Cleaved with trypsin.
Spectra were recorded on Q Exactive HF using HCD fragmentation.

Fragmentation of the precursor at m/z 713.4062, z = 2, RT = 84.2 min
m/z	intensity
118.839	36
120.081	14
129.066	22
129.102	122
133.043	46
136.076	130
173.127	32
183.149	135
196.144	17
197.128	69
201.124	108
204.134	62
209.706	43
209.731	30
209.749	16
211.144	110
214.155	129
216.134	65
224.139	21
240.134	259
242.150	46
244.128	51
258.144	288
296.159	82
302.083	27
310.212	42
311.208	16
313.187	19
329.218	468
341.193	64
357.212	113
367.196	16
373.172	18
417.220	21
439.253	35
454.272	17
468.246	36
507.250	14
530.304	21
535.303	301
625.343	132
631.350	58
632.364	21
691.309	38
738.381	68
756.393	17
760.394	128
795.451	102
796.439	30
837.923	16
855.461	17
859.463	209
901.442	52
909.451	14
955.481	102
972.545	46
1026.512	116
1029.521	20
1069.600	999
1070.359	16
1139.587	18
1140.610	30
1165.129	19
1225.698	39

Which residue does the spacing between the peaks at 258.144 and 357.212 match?
That is a gap of 99.068, so it matches valine (V) (residue mass 99.068).

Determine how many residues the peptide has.
Its length is 13 residues.

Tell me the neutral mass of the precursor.
The value is 1424.798 Da, the product of (m/z − 1.00728) and 2.

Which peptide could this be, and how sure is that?
#1 ISGVPIVETLQNR, 0.99

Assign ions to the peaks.
1069.60 (y_9), 329.22 (a_4), 535.30 (y_9++), 258.14 (b_3), 240.13 (b_3-H2O), 859.46 (y_7), 183.15 (internal PI-CO), 214.16 (internal LQ-CO), 760.39 (y_6), 357.21 (b_4), 211.14 (internal PI), 201.12 (b_2), 197.13 (internal VP), 631.35 (y_5), 244.13 (internal SGV), 972.55 (y_8), 242.15 (internal LQ), 310.21 (internal VPI), 1225.70 (y_11), 439.25 (internal PIVE), 173.13 (a_2), 530.30 (y_4), 417.22 (y_3)

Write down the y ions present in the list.
y3, y4, y5, y6, y7, y8, y9 and y11.

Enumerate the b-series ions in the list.
b2, b3 and b4.

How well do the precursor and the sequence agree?
Referenced to the computed m/z of 713.4066, the error is -0.6 ppm.

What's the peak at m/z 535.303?
The peak at m/z 535.303 is y_9++: the last 9 residues (PIVETLQNR), charge 2+.